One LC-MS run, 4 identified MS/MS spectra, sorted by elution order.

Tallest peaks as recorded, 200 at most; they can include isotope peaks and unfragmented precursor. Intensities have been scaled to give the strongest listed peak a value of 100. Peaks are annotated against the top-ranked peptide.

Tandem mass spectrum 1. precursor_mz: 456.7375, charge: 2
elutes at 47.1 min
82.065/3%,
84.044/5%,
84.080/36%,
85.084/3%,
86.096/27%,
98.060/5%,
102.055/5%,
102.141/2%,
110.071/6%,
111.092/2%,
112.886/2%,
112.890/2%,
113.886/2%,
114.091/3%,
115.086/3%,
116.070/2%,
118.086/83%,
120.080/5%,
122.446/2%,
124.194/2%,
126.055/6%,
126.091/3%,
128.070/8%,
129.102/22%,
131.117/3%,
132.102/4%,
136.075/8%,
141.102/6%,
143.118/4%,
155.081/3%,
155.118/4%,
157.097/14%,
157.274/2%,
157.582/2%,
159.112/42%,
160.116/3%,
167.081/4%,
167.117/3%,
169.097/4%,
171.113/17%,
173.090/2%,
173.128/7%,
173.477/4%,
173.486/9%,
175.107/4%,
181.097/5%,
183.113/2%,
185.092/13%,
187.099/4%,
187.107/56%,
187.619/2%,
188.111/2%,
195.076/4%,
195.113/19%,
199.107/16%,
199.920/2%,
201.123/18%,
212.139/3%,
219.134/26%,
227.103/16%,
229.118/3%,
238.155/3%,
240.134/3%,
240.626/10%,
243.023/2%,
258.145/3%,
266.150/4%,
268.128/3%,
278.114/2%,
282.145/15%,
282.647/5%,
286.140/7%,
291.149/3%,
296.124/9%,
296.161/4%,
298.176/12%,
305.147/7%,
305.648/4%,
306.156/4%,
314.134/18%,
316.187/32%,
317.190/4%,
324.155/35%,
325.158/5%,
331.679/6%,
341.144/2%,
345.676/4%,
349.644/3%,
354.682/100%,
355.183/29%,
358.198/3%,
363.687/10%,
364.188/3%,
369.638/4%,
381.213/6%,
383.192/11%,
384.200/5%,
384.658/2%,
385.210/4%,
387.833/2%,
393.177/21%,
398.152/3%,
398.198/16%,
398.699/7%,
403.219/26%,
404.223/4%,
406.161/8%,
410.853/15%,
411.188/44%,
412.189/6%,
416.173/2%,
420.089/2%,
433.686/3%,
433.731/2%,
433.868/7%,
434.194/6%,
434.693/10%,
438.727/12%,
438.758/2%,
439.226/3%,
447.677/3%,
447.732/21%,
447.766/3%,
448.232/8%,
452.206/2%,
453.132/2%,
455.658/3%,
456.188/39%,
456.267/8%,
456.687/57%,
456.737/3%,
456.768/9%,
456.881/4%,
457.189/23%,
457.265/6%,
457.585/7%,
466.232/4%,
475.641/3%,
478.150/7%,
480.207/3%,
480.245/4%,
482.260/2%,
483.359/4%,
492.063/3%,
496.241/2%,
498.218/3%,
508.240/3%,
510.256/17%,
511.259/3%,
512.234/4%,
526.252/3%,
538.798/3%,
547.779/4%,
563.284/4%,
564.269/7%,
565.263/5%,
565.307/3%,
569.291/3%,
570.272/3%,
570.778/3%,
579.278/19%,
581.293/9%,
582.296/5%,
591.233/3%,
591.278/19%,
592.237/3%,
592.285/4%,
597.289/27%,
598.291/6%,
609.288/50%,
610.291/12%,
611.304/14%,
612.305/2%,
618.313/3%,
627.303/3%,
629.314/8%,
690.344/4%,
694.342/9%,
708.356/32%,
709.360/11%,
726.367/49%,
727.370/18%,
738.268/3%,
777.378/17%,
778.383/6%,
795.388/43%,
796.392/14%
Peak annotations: y1 (118.086) | b2 (187.107) | internal PPESPT (609.288) | y7 (726.367) | internal SPPE (411.188) | b8 (795.388) | a2 (159.112) | internal PPE (324.155) | y7-H2O (708.356) | y3 (316.187) | b6 (597.289) | y2 (219.134) | y4 (403.219) | parent-H2O^2 (447.732) | internal PP (195.113) | b6-H2O (579.278) | y7 isotope (727.370) | internal PES (314.134) | y2-H2O (201.123) | b5 (510.256) | b8-H2O (777.378) | internal PT-CO (171.113) | internal PT (199.107) | internal PE (227.103) | internal SPP (282.145) | b8 isotope (796.392) | y6-H2O (611.304) | internal SP-CO (157.097) | internal SP (185.092) | y3-H2O (298.176) | internal PPESPT isotope (610.291) | y7-H2O isotope (709.360) | internal PES-H2O (296.124) | b7 (694.342) | parent-H2O^2 isotope (448.232) | y6 (629.314) | internal SPT (286.140) | b6 isotope (598.291) | b8-H2O isotope (778.383) | internal SPPE isotope (412.189) | b4 (381.213) | imm. E (102.055) | internal PPE isotope (325.158) | imm. E-H2O (84.044) | internal PT-H2O (181.097) | b3-H2O (266.150) | internal PESPT (512.234) | internal SP-H2O (167.081) | y4 isotope (404.223) | y4-H2O (385.210) | b2-H2O (169.097) | y3 isotope (317.190) | a6 (569.291) | b5 isotope (511.259) | internal PPESP (508.240) | parent^2 (456.737) | a2 isotope (160.116) | internal SPT-H2O (268.128) | internal PP-CO (167.117) | y6-H2O isotope (612.305) | a5 (482.260) | b2 isotope (188.111)
Candidate sequences:
1) VSPPESPTV, 99%
Calculated mass: 911.4600 Da
Explained intensity: 53%
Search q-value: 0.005
Protein's organism: Homo sapiens

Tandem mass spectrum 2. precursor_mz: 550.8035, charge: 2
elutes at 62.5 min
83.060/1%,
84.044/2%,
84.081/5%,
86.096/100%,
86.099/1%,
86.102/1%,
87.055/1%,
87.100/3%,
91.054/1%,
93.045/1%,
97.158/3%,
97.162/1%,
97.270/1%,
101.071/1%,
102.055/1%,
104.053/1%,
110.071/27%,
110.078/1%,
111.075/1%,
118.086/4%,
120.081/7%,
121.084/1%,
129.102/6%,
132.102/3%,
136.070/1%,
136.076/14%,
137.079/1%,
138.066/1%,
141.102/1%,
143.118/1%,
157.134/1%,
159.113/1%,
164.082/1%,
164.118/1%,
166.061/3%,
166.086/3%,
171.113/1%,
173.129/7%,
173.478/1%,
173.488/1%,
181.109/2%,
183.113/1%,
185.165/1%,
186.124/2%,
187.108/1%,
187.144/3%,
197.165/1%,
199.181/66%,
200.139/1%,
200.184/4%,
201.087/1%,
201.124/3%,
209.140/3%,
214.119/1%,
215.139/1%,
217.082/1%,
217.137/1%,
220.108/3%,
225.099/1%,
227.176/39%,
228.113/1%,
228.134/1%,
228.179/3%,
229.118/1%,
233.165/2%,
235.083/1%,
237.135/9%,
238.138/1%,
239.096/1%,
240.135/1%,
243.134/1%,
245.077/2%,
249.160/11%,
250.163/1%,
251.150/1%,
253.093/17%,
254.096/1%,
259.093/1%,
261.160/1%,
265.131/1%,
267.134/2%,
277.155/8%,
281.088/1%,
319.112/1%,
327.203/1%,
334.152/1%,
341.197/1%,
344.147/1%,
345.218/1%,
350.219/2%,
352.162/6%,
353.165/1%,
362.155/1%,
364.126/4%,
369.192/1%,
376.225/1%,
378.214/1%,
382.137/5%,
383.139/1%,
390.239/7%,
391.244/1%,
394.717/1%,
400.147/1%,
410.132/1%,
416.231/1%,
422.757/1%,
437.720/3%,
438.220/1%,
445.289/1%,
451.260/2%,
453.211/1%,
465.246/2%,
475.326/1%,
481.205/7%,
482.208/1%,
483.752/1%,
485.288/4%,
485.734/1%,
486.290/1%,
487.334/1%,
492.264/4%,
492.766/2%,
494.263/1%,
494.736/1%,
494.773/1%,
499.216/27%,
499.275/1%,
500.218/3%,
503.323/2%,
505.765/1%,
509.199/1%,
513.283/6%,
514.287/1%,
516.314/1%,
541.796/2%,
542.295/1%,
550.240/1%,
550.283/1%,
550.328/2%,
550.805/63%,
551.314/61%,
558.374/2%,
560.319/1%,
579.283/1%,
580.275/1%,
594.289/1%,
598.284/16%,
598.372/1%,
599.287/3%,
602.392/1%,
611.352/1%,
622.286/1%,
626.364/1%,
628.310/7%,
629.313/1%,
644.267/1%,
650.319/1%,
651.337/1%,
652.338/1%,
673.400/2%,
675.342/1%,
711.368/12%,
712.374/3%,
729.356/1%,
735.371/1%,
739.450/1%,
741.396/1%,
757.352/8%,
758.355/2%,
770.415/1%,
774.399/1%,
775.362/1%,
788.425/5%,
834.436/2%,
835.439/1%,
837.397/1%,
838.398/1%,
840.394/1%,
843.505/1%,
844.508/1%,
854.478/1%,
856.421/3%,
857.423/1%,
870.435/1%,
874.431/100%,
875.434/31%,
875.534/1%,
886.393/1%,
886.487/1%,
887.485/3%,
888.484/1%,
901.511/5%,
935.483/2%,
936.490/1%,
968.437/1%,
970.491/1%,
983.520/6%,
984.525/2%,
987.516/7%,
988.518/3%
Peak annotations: imm. L/I (86.096) | y7 (874.431) | a2 (199.181) | parent^2 (550.805) | b2 (227.176) | y7 isotope (875.434) | y4 (499.216) | imm. H (110.071) | internal HD (253.093) | y5 (598.284) | imm. Y (136.076) | y6 (711.368) | internal IY-CO (249.160) | internal VH (237.135) | internal IY (277.155) | b3 (390.239) | y8 (987.516) | y4-H2O (481.205) | internal VHD (352.162) | internal YIVH (513.283) | b8 (983.520) | internal HDE (382.137) | b8^2 (492.264) | internal HDE-H2O (364.126) | a2 isotope (200.184) | y1 (118.086) | y7-H2O (856.421) | y4 isotope (500.218) | y8 isotope (988.518) | internal VH-CO (209.140) | y7^2 (437.720) | b2 isotope (228.179) | y6 isotope (712.374) | y5 isotope (599.287) | internal IVH (350.219) | b8 isotope (984.525) | internal DE (245.077) | parent-H2O^2 (541.796) | b4 (503.323) | imm. E-H2O (84.044) | b8^2 isotope (492.766) | internal IVHD (465.246) | parent-H2O^2 isotope (542.295) | imm. E (102.055) | y5-H2O (580.275) | y2-H2O (229.118) | y8^2 (494.263) | y7-H2O isotope (857.423) | internal DE-CO (217.082) | y7^2 isotope (438.220) | internal IY-CO isotope (250.163) | imm. Y isotope (137.079) | b5 (602.392) | internal YIV (376.225) | y4-H2O isotope (482.208) | y3 (362.155) | b3 isotope (391.244) | internal HD isotope (254.096) | internal YIVH isotope (514.287) | y3-H2O (344.147) | b6 (739.450) | internal VHD isotope (353.165) | imm. H isotope (111.075) | internal HD-CO (225.099) | b7 (854.478) | internal HDE isotope (383.139) | a4 (475.326) | internal VH isotope (238.138)
Candidate sequences:
1) IIYIVHDEV, 99%
Calculated mass: 1099.5914 Da
Explained intensity: 73%
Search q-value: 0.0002
Protein's organism: Homo sapiens

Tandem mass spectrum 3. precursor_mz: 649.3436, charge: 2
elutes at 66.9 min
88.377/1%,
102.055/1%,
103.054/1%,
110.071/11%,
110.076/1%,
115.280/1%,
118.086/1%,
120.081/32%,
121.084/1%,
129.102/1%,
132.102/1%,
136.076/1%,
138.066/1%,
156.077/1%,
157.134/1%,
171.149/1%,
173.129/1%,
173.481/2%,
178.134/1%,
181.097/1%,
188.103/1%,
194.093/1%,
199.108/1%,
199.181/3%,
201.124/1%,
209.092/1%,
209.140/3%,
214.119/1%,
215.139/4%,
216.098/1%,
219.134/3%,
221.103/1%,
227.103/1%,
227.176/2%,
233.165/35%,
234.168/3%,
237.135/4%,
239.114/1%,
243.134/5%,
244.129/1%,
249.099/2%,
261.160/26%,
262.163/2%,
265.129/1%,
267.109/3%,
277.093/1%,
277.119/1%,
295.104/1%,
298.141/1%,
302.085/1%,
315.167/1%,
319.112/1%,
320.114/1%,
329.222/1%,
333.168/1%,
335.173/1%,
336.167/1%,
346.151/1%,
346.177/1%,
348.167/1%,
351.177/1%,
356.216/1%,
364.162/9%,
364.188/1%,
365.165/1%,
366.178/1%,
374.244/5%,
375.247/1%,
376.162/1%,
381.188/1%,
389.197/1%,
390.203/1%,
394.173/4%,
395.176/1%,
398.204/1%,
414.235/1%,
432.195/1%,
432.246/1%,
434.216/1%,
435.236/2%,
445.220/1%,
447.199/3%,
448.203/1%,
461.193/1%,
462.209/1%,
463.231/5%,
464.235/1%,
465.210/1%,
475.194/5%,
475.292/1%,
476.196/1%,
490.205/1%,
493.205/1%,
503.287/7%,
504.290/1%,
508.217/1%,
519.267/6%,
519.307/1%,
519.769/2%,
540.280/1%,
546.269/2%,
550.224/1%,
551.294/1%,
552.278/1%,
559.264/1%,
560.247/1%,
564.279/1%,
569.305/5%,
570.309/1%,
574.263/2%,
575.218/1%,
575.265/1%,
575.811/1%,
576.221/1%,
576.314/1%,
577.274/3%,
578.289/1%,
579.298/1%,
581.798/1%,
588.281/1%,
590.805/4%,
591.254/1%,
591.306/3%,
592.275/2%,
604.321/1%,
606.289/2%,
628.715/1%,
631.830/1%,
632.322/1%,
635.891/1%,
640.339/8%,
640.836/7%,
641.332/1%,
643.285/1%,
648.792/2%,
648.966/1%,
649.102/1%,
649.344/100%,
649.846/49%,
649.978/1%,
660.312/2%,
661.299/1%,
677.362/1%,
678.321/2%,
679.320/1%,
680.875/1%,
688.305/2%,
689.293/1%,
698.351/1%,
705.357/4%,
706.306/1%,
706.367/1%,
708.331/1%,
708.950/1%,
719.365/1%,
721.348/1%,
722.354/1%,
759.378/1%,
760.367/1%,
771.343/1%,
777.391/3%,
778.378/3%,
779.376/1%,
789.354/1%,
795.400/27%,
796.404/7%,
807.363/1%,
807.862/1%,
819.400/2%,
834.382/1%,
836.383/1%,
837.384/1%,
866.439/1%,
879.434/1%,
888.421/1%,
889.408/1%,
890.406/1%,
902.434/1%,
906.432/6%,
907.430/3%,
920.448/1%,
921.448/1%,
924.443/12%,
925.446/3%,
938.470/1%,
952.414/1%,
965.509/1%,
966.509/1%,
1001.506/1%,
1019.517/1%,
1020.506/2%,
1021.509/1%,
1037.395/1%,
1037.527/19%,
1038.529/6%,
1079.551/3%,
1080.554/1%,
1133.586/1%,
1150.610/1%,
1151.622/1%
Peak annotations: parent^2 (649.344) | parent^2 isotope (649.846) | a2 (233.165) | imm. F (120.081) | y7 (795.400) | b2 (261.160) | y9 (1037.527) | y8 (924.443) | imm. H (110.071) | internal PEH (364.162) | parent-H2O^2 (640.339) | parent-H2O^2 isotope (640.836) | b4 (503.287) | y7 isotope (796.404) | y8-H2O (906.432) | y9 isotope (1038.529) | y9^2 (519.267) | b3 (374.244) | internal IE (243.134) | y5 (569.305) | internal PEHV (463.231) | b10^2 (590.805) | internal HV (237.135) | internal IE-CO (215.139) | internal HV-CO (209.140) | y8 isotope (925.446) | y2 (219.134) | internal PEHVN (577.274) | b9 (1079.551) | y7-NH3 (778.378) | b10^2 isotope (591.306) | y8-H2O isotope (907.430) | a2 isotope (234.168) | y7-H2O (777.391) | internal LI-CO (199.181) | internal EH (267.109) | internal PEHVNT (678.321) | y9^2 isotope (519.769) | b2 isotope (262.163) | internal EH-H2O (249.099) | internal LI (227.176) | y9-NH3 (1020.506) | internal HVN (351.177) | internal EPEH (493.205) | y9-H2O (1019.517) | b9 isotope (1080.554) | internal PEH-H2O (346.151) | a4 (475.292) | b8 (965.509) | imm. F isotope (121.084) | parent-H2O^2 2nd isotope (641.332) | b7 (866.439) | y3-H2O (315.167) | internal NT (216.098) | internal EP (227.103) | y2-H2O (201.124) | y1 (118.086) | b4 isotope (504.290) | imm. E (102.055) | internal PEHV isotope (464.235) | internal EHV-H2O (348.167) | internal EHV (366.178) | internal EP-CO (199.108) | y10 (1150.610) | y5 isotope (570.309) | y5-H2O (551.294) | internal PEH isotope (365.165) | y7^2 (398.204) | y7-NH3 isotope (779.376) | b3 isotope (375.247) | b10-H2O^2 (581.798) | b9^2 (540.280) | internal EH-CO (239.114) | b8 isotope (966.509) | y6 (698.351) | internal EP-H2O (209.092) | y5-NH3 (552.278) | internal PEHVNT isotope (679.320) | y9-NH3 isotope (1021.509) | y10^2 (575.811) | y7-H2O^2 (389.197) | y10 isotope (1151.622) | y4-H2O (414.235) | y4 (432.246) | internal LIE (356.216) | internal VN (214.119) | y10^2 isotope (576.314) | internal NT-CO (188.103) | y10-NH3 (1133.586)
Candidate sequences:
1) FLIEPEHVNTV, 99%
Calculated mass: 1296.6714 Da
Explained intensity: 84%
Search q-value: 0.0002
Protein's organism: Homo sapiens

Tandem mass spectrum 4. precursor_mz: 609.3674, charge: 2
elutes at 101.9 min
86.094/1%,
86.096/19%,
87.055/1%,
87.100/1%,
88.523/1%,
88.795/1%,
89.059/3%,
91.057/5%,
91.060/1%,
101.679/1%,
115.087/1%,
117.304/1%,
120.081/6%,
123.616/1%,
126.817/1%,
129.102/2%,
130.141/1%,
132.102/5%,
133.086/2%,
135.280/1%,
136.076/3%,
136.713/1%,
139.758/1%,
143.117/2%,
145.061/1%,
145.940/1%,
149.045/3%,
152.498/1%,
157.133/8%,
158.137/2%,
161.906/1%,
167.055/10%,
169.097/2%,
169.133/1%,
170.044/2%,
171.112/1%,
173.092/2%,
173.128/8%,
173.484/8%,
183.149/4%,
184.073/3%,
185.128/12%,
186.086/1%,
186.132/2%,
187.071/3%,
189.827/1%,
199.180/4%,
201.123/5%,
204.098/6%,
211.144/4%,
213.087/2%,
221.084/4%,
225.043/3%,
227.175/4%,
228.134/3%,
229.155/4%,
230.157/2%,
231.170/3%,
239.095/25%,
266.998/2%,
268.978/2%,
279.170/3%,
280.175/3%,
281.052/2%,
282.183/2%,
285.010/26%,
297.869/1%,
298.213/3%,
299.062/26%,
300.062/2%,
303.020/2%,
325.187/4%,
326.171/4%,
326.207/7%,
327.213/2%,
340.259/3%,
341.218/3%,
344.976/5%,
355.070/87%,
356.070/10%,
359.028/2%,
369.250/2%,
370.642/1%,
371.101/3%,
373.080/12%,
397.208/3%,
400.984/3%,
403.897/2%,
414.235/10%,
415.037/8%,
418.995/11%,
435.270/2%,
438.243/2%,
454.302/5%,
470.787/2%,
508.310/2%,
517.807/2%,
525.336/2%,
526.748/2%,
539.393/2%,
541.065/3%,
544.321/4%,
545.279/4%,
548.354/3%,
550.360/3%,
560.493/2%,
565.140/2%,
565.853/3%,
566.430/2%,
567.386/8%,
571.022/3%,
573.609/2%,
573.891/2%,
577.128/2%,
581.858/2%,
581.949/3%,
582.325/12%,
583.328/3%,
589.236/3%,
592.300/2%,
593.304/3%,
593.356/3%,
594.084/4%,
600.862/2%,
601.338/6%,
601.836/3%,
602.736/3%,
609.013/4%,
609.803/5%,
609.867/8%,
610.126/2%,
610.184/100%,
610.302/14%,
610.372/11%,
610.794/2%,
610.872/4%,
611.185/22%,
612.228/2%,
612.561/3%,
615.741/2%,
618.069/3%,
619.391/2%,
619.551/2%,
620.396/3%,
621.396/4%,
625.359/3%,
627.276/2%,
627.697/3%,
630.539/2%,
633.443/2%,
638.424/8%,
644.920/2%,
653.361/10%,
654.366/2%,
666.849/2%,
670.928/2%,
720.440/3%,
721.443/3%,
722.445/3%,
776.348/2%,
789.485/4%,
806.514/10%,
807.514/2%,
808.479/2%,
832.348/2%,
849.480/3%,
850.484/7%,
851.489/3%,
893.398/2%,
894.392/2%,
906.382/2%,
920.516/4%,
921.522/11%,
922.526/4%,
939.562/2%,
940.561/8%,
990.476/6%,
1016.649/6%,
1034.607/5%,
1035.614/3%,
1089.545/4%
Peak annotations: imm. L/I (86.096) | b2 (185.128) | a2 (157.133) | imm. F (120.081) | y1 (132.102) | y8 (920.516) | y6 (720.440) | y7 (849.480) | y4 (548.354) | y6 isotope (721.443) | b3 (298.213) | y2 (279.170) | y6 2nd isotope (722.445) | y5 (619.391) | b4 (369.250) | b9 (939.562) | b2 isotope (186.132) | y3 (435.270) | a2 isotope (158.137) | imm. L/I isotope (87.100)
Candidate sequences:
1) ALLAETALRFL, 90%
Calculated mass: 1216.7180 Da
Explained intensity: 10%
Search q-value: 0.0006
Protein's organism: Homo sapiens

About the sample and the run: The biological source of the sample is Homo sapiens. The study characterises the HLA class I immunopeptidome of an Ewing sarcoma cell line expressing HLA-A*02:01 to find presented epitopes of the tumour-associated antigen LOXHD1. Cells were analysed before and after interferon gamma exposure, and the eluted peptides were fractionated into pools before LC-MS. Sample conditions: run type: fraction series; strain: SK-N-MC expressing HLA-A*02:01; material: cells; health: Ewing sarcoma; treatment: interferon gamma; dose: 100 IU/mL; time: 24 h; extract: HLA class I peptides (bb7.2 immunoprecipitation); fraction: 1. Keep in mind that nobody digested this sample with a protease before measuring it. MS instrument: Orbitrap Fusion | fragmentation: HCD.